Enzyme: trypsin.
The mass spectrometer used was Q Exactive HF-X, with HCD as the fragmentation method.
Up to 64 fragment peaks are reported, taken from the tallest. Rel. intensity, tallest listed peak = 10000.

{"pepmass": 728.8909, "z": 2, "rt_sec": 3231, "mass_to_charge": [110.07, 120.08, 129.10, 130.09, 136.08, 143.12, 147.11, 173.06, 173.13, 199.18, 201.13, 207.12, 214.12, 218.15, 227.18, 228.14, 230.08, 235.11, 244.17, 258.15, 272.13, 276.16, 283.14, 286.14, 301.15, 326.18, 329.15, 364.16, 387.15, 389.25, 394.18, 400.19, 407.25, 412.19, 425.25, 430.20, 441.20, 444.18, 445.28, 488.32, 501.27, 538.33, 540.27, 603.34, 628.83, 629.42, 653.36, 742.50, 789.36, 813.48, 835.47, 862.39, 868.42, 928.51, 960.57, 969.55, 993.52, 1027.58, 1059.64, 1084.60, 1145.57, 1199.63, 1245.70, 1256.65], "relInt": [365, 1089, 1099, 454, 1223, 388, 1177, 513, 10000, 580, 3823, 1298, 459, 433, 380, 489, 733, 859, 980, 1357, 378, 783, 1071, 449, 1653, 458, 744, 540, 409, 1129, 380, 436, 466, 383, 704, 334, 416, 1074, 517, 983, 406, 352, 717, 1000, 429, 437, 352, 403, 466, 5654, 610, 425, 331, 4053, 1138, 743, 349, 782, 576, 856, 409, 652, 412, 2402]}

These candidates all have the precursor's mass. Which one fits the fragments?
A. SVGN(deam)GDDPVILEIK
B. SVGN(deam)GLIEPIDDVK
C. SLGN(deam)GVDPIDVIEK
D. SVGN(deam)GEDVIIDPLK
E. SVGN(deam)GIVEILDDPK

Select C (SLGN(deam)GVDPIDVIEK).

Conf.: confident
Annotated peaks: 129.10 (y1-H2O); 130.09 (y1-NH3); 147.11 (y1); 173.06 (int. GN(deam)); 173.13 (a2); 201.13 (b2); 230.08 (int. GN(deam)G); 258.15 (b3); 272.13 (int. N(deam)GV); 276.16 (y2); 286.14 (int. LGN(deam)); 326.18 (int. DPI); 329.15 (int. GN(deam)GV); 389.25 (y3); 407.25 (y7^2); 412.19 (b5-H2O); 425.25 (int. VDPI); 430.20 (b5); 441.20 (int. DPID); 488.32 (y4); 538.33 (int. PIDVI); 603.34 (y5); 628.83 (y12^2); 813.48 (y7); 928.51 (y8); 1027.58 (y9); 1084.60 (y10); 1199.63 (y11); 1256.65 (y12)